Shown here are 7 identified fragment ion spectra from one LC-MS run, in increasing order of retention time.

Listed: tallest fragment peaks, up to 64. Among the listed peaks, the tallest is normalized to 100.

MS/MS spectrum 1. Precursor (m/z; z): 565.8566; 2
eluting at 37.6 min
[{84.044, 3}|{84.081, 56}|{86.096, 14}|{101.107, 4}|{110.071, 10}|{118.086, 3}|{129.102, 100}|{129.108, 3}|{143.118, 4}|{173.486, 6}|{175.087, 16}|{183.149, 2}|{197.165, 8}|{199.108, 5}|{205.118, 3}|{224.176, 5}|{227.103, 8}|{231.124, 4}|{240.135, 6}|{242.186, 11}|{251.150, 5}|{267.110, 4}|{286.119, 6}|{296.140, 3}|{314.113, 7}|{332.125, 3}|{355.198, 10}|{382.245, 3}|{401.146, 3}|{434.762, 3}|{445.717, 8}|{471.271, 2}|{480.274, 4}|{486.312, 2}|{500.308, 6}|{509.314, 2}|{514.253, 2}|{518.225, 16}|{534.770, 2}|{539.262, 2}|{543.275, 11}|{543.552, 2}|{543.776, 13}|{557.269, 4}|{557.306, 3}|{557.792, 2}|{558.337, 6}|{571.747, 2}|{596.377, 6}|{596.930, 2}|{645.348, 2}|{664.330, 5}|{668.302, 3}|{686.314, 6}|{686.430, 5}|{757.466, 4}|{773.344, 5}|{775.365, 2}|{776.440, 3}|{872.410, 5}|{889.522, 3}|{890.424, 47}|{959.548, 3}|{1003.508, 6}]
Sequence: KLIHEKHLL (0.90)
Precursor mass error: +1.3 ppm
Protein's organism: Homo sapiens
Ions assigned: 84.081 [imm. K-NH3]; 86.096 [imm. L/I]; 242.186 [b2]; 110.071 [imm. H]; 500.308 [b8^2]; 224.176 [b2-H2O]; 101.107 [a1]; 776.440 [y6]; 382.245 [y3]; 889.522 [y7]; 84.044 [imm. E-H2O]; 434.762 [b7-H2O^2]

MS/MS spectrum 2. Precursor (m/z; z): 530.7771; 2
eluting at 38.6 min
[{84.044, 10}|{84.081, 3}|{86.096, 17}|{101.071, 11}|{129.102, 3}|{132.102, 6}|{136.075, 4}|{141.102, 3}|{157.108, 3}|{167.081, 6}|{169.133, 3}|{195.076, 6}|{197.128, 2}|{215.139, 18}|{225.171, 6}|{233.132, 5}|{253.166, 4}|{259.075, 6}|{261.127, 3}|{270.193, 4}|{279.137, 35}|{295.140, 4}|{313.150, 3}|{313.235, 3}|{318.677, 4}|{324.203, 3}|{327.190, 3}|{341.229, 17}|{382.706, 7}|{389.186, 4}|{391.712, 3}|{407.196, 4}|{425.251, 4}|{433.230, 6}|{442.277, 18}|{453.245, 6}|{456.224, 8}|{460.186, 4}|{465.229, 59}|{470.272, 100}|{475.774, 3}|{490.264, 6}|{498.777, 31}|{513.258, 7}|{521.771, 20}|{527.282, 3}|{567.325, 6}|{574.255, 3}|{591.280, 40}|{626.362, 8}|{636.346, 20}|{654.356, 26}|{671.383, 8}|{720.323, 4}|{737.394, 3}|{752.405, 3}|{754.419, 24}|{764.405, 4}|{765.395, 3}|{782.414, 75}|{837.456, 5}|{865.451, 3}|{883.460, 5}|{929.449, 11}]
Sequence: RLAEPSQM[Oxidation]L (0.99)
Precursor mass error: +1.3 ppm
Protein's organism: Homo sapiens
Ions assigned: 470.272 [b4]; 782.414 [b7]; 465.229 [b8^2]; 591.280 [y5]; 279.137 [y2]; 498.777 [parent-CH4SO^2]; 654.356 [b6]; 754.419 [a7]; 636.346 [b6-H2O]; 521.771 [parent-H2O^2]; 215.139 [y2-CH4SO]; 442.277 [a4]; 86.096 [imm. L/I]; 341.229 [b3]; 101.071 [imm. Q]; 929.449 [b8]; 84.044 [imm. E-H2O]; 626.362 [a6]; 456.224 [b8-H2O^2]; 382.706 [b7-H2O^2]; 453.245 [b4-NH3]; 132.102 [y1]; 567.325 [b5]; 407.196 [y3]; 764.405 [b7-H2O]; 295.140 [internal PSQ-H2O]; 720.323 [y6]; 318.677 [b6-H2O^2]; 389.186 [y3-H2O]; 270.193 [b2]; 253.166 [b2-NH3]; 460.186 [internal PSQM[Oxidation]]; 391.712 [b7^2]; 313.235 [a3]; 313.150 [internal PSQ]; 324.203 [b3-NH3]; 865.451 [b8-CH4SO]; 574.255 [y5-NH3]; 261.127 [y2-H2O]; 765.395 [b7-NH3]; 527.282 [y5-CH4SO]

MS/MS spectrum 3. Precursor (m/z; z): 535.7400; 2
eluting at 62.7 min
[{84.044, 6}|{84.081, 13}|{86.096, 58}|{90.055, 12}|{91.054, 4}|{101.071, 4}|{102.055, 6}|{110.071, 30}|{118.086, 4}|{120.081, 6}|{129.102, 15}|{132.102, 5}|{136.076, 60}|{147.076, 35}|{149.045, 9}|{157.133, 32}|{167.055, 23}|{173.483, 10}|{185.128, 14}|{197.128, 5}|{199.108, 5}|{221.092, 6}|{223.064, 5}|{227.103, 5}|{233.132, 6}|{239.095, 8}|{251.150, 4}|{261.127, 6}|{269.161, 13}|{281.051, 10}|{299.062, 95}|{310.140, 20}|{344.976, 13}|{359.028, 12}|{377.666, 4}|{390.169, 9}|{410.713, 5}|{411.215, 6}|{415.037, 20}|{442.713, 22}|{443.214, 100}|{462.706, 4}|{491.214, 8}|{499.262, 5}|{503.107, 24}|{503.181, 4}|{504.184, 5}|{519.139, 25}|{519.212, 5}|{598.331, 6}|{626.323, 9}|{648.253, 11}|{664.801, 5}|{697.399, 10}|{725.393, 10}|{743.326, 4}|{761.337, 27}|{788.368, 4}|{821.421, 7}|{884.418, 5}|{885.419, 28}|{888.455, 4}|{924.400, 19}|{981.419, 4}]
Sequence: M[Oxidation]LEEEIYGA (0.99)
Precursor mass error: +1.6 ppm
Protein's organism: Homo sapiens
Ions assigned: 136.076 [imm. Y]; 86.096 [imm. L/I]; 147.076 [y2]; 761.337 [b6]; 310.140 [y3]; 924.400 [b7]; 90.055 [y1]; 648.253 [b5]; 390.169 [b3]; 491.214 [a4]; 261.127 [b2]; 84.044 [imm. E-H2O]; 102.055 [imm. E]; 233.132 [a2]; 197.128 [b2-CH4SO]; 519.212 [b4]; 981.419 [b8]; 743.326 [b6-H2O]

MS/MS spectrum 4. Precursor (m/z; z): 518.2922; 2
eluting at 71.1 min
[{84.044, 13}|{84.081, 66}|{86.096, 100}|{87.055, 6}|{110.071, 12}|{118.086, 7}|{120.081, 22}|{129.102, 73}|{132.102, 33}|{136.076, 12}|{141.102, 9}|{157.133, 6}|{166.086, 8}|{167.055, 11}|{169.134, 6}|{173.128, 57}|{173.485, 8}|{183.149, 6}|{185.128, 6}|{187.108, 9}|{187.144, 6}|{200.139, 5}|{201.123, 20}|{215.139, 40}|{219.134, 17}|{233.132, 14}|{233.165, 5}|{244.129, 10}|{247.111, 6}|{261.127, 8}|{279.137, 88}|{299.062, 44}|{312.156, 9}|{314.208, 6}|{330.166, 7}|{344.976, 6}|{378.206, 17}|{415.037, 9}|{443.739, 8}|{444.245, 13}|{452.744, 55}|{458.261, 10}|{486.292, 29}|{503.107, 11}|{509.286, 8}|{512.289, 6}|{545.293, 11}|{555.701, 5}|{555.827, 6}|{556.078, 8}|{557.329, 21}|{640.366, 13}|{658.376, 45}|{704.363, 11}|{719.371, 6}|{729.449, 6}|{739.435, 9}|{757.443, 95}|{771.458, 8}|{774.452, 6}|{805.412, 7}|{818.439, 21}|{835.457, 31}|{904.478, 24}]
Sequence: SLKDTLVM[Oxidation]L (0.99)
Precursor mass error: +1.6 ppm
Protein's organism: Homo sapiens
Ions assigned: 86.096 [imm. L/I]; 757.443 [b7]; 279.137 [y2]; 84.081 [imm. K-NH3]; 173.128 [a2]; 452.744 [b8^2]; 658.376 [b6]; 215.139 [y2-CH4SO]; 132.102 [y1]; 835.457 [y7]; 486.292 [parent-CH4SO^2]; 904.478 [b8]; 818.439 [y7-NH3]; 201.123 [b2]; 378.206 [y3]; 640.366 [b6-H2O]; 444.245 [b4]; 545.293 [b5]; 458.261 [internal LKDT]; 244.129 [internal KD]; 312.156 [internal DTL-H2O]; 739.435 [b7-H2O]; 509.286 [parent-H2O^2]; 771.458 [y7-CH4SO]; 443.739 [b8-H2O^2]; 261.127 [y2-H2O]; 330.166 [internal DTL]; 247.111 [internal VM[Oxidation]]; 314.208 [y3-CH4SO]; 729.449 [a7]

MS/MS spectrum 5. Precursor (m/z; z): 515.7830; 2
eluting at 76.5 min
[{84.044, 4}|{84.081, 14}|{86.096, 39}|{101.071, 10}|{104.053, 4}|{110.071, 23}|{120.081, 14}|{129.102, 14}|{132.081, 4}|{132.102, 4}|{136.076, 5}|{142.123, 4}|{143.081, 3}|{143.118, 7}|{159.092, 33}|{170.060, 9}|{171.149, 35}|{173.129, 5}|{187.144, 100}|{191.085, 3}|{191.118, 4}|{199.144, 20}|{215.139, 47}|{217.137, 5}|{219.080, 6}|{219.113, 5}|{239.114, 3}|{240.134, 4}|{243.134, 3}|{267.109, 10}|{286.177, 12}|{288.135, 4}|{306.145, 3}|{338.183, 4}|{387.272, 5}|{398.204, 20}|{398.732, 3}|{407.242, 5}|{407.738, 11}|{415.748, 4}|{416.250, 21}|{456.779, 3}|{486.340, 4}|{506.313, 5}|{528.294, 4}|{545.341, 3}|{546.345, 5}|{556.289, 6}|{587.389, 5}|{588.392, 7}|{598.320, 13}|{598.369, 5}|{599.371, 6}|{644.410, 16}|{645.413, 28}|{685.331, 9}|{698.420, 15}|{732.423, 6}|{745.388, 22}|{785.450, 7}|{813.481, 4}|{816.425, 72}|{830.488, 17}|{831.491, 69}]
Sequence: TLAFSIHEL (0.99)
Precursor mass error: +1.9 ppm
Protein's organism: Homo sapiens
Ions assigned: 187.144 [a2]; 816.425 [y7]; 215.139 [b2]; 86.096 [imm. L/I]; 110.071 [imm. H]; 745.388 [y6]; 398.204 [y3]; 120.081 [imm. F]; 598.320 [y5]; 286.177 [b3]; 267.109 [internal HE]; 219.113 [internal AF]; 132.102 [y1]; 288.135 [internal AFS-H2O]; 84.044 [imm. E-H2O]; 191.118 [internal AF-CO]; 338.183 [internal SIH]; 306.145 [internal AFS]; 239.114 [internal HE-CO]; 243.134 [y2-H2O]
Another precursor seems to contribute: VVWGTVIRV, 2+, precursor 514.82. Ions: 199.144 [b2]; 387.272 [y3]; 486.340 [y4]; 587.389 [y5]; 644.410 [y6]; 830.488 [y7]

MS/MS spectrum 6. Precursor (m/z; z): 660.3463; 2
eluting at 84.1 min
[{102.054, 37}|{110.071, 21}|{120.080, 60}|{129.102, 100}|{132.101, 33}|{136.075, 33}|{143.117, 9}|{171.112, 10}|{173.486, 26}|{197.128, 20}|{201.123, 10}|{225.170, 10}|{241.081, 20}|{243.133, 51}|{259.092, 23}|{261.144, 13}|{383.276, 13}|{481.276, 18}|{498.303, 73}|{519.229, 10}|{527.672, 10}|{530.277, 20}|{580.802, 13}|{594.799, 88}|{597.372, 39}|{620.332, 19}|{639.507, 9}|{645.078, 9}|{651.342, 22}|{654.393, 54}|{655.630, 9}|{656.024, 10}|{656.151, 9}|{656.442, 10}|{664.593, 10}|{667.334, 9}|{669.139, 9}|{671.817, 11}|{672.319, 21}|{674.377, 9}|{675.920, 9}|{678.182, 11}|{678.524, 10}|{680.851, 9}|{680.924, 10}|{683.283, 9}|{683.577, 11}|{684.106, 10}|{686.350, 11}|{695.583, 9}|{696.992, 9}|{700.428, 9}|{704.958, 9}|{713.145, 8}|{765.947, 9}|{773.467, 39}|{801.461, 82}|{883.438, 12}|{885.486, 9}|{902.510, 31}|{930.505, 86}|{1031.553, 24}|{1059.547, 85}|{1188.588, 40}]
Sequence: RILDVGFEEEL (0.99)
Precursor mass error: +0.9 ppm
Protein's organism: Homo sapiens
Ions assigned: 594.799 [b10^2]; 930.505 [b8]; 1059.547 [b9]; 801.461 [b7]; 498.303 [b4]; 120.080 [imm. F]; 654.393 [b6]; 243.133 [y2-H2O]; 1188.588 [b10]; 597.372 [b5]; 773.467 [a7]; 102.054 [imm. E]; 132.101 [y1]; 902.510 [a8]; 1031.553 [a9]; 259.092 [internal EE]; 651.342 [parent-H2O^2]; 241.081 [internal EE-H2O]; 530.277 [b9^2]; 481.276 [b4-NH3]; 383.276 [b3]; 261.144 [y2]; 519.229 [y4]

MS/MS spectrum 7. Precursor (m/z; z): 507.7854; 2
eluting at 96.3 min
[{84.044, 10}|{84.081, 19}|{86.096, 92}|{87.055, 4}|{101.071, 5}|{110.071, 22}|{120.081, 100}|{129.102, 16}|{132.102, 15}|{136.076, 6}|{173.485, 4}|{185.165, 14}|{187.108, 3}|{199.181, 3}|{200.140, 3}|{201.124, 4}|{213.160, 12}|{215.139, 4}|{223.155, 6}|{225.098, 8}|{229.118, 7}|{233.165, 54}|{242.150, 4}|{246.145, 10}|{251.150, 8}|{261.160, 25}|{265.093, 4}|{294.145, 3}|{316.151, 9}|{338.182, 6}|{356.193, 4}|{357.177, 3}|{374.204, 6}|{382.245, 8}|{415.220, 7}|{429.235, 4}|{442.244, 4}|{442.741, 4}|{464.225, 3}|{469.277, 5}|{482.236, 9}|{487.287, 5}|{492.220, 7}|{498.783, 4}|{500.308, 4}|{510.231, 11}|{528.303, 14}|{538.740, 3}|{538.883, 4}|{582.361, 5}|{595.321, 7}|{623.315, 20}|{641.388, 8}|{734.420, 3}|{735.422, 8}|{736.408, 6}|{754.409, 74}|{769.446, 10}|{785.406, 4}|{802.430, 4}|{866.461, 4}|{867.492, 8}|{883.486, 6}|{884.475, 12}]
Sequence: FLGDLSHLL (0.99)
Precursor mass error: +1.6 ppm
Protein's organism: Homo sapiens
Ions assigned: 120.081 [imm. F]; 86.096 [imm. L/I]; 754.409 [y7]; 233.165 [a2]; 261.160 [b2]; 110.071 [imm. H]; 132.102 [y1]; 316.151 [internal DLS]; 867.492 [y8]; 225.098 [internal SH]; 251.150 [internal HL]; 382.245 [y3]; 229.118 [internal DL]; 223.155 [internal HL-CO]; 338.182 [internal LSH]; 469.277 [y4]; 582.361 [y5]; 201.124 [internal LS]; 498.783 [parent-H2O^2]

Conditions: The analysed material came from Homo sapiens. Sample details: run type: fraction series; strain: SK-N-MC expressing HLA-A*02:01; material: cells; health: Ewing sarcoma; treatment: interferon gamma; dose: 100 IU/mL; time: 24 h; extract: HLA class I peptides (bb7.2 immunoprecipitation); fraction: 8. Take into account that no protease digestion was applied to these peptides. The instrument in this experiment was Orbitrap Fusion; ions were fragmented by HCD.